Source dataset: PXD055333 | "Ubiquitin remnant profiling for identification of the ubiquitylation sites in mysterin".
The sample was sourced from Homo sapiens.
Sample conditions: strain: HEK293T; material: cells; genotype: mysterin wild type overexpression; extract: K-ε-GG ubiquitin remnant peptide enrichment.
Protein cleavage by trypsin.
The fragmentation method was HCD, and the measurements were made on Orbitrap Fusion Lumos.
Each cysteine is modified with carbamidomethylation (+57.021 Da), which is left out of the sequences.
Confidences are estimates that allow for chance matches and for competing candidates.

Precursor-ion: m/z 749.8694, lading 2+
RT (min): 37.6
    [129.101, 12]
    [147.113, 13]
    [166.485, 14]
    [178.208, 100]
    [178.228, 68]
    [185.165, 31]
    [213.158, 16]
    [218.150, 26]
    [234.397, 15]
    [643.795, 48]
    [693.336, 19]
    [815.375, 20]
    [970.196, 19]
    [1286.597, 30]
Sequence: VINDK[+114.0429]HDDVMAK [90%]
Chemical formula: C62H103N19O22S; Share of listed intensity explained: 45%; Backbone bonds with an ion: 4 of 11; Protein match: 26S proteasome non-ATPase regulatory subunit 1 (PSMD1, Q99460); Species: Homo sapiens; Observed mass: 1497.724 Da; Stretches of unproven order: V1-I2, N3-K5, H6-M10
Identified fragments:
129.10	y1-H2O
147.11	y1
185.17	a2
213.16	b2
218.15	y2
643.80	y10++
815.38	y7
1286.60	y10